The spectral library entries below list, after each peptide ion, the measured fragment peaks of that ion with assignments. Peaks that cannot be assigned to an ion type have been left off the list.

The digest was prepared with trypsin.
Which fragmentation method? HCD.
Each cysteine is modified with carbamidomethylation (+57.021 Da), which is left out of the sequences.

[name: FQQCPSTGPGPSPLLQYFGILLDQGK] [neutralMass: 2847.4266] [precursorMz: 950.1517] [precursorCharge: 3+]
# m/e,rel. int.,ion
204.135,0.26,y2
211.144,0.35,int. PL
242.150,0.12,int. LQ
257.124,0.10,int. QQ
276.135,0.49,b2
284.198,0.11,int. GIL
289.097,0.25,int. QC
314.183,0.17,y3-H2O
315.166,0.31,y3-NH3
318.182,0.10,int. FGI
324.229,0.14,int. PLL
332.193,0.43,y3
339.166,0.13,int. PGPS
387.164,0.08,b3-NH3
404.194,0.39,b3
447.220,0.70,y4
452.288,0.19,int. PLLQ
497.236,0.09,int. PSTGPG
536.231,0.10,a4
549.303,0.09,int. PGPSPL
560.304,0.57,y5
564.220,0.53,b4
615.353,0.09,int. PLLQY
673.388,0.65,y6
786.471,0.15,y7
802.960,0.09,y14²⁺
803.462,0.12,y14²⁺ M+1
843.493,1.00,y8
849.352,0.24,b7
906.377,0.21,b8
972.040,0.11,y18²⁺
990.562,0.85,y9
1000.545,0.09,y19²⁺
1060.454,0.10,b10
1153.628,0.68,y10
1226.529,0.14,b12-H2O
1227.536,0.20,b12-H2O M+1
1244.540,0.23,b12
1263.677,0.10,y11-H2O
1264.665,0.30,y11-NH3
1281.691,0.35,y11
1394.778,0.21,y12
1604.910,0.21,y14
END
Posterior probability: 99%

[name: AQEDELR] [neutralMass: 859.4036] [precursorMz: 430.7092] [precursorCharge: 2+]
# m/e,rel. int.,ion
84.045,0.24,immonium E-H2O
86.097,0.61,immonium L/I
88.040,0.05,immonium D
101.072,0.05,immonium Q
102.055,0.14,immonium E
158.093,0.09,y1-NH3
172.108,0.09,a2
175.119,0.43,y1
183.077,0.55,b2-NH3
200.103,0.59,b2
217.082,0.04,int. ED-CO
227.067,0.03,int. ED-H2O
245.077,0.08,int. ED
271.177,0.06,y2-NH3
288.203,0.48,y2
356.107,0.06,int. EDE-H2O
374.120,0.04,int. EDE
386.186,0.29,y6-H2O²⁺
399.234,0.06,y3-H2O
417.246,0.30,y3
532.273,0.36,y4
643.305,0.15,y5-H2O
661.315,1.00,y5
772.347,0.37,y6-NH3
END
Posterior probability: 99%

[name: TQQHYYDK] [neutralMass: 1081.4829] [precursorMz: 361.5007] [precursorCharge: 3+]
# m/e,rel. int.,ion
84.045,0.89,immonium Q-NH3
84.082,0.96,immonium K-NH3
88.040,0.05,immonium D
101.072,0.23,immonium Q
101.108,0.04,immonium K
110.072,0.68,immonium H
129.103,0.57,y1-H2O
130.087,0.58,y1-NH3
136.076,1.00,immonium Y
147.113,0.74,y1
230.115,0.05,b2
239.115,0.06,b4-H2O²⁺
244.129,0.05,y2-H2O
245.112,0.05,y2-NH3
262.140,0.33,y2
273.135,0.07,int. HY-CO
301.130,0.09,int. HY
363.166,0.09,y5²⁺
418.192,0.11,y6-H2O²⁺
418.685,0.13,y6-NH3²⁺
425.203,0.21,y3
482.220,0.13,y7-H2O²⁺
482.713,0.23,y7-NH3²⁺
579.222,0.06,int. HYYD
588.267,0.18,y4
725.325,0.07,y5
END
Posterior probability: 99%

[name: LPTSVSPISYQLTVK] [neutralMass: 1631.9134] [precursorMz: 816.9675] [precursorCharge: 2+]
# m/e,rel. int.,ion
129.103,0.16,y1-H2O
130.086,0.09,y1-NH3
136.076,0.32,immonium Y
147.113,0.20,y1
171.113,0.20,int. PT-CO
181.098,0.11,int. PT-H2O
183.150,0.41,a2
199.108,0.27,int. PT
211.144,0.35,b2
242.151,0.10,int. QL
246.182,0.10,y2
251.103,0.12,int. SY
268.129,0.38,int. PTS-H2O
286.141,0.20,int. PTS
292.131,0.09,int. YQ
298.177,0.14,int. SPI
312.191,0.18,b3
347.228,0.16,y3
381.213,0.34,b4-H2O
385.210,0.23,int. PTSV
399.227,0.19,b4
460.315,0.14,y4
470.299,0.20,a5
472.240,0.15,int. PTSVS
480.280,0.22,b5-H2O
498.293,0.19,b5
567.314,0.13,b6-H2O
585.324,0.13,b6
588.372,0.11,y5
589.299,0.12,int. PISYQ
702.382,0.09,int. PISYQL
751.429,0.12,y6
760.423,0.13,y14²⁺
760.927,0.15,y14²⁺ M+1
838.463,0.25,y7
1048.604,0.93,y9
1135.637,1.00,y10
1234.712,0.19,y11
1321.742,0.35,y12
1422.791,0.27,y13
END
Posterior probability: 99%

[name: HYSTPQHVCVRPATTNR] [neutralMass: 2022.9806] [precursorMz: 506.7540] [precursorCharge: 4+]
# m/e,rel. int.,ion
158.093,0.08,y1-NH3
175.119,0.46,y1
226.119,0.20,int. PQ
260.106,0.07,int. VC
273.135,0.42,a2
301.129,0.49,b2
416.211,0.07,int. CVR
426.190,0.11,b7²⁺
437.563,0.28,y11³⁺
457.761,0.08,y8²⁺
471.199,0.21,b4-H2O
488.235,0.45,b12³⁺
489.210,0.29,b4
512.604,0.39,y13³⁺
513.263,0.11,int. CVRP
515.275,0.08,int. VCVR
529.270,0.08,y9-NH3²⁺
537.779,0.57,y9²⁺
546.289,0.08,y14³⁺
575.285,0.19,y15³⁺
587.312,0.80,y10²⁺
629.649,0.09,y16³⁺
647.332,0.14,y11-NH3²⁺
655.840,1.00,y11²⁺
659.343,0.32,y6
711.361,0.17,y12-NH3²⁺
714.322,0.24,b6
719.872,0.22,y12²⁺
759.891,0.08,y13-NH3²⁺
768.396,0.41,y13²⁺
818.917,0.08,y14²⁺
862.441,0.09,y15²⁺
END
Posterior probability: 99%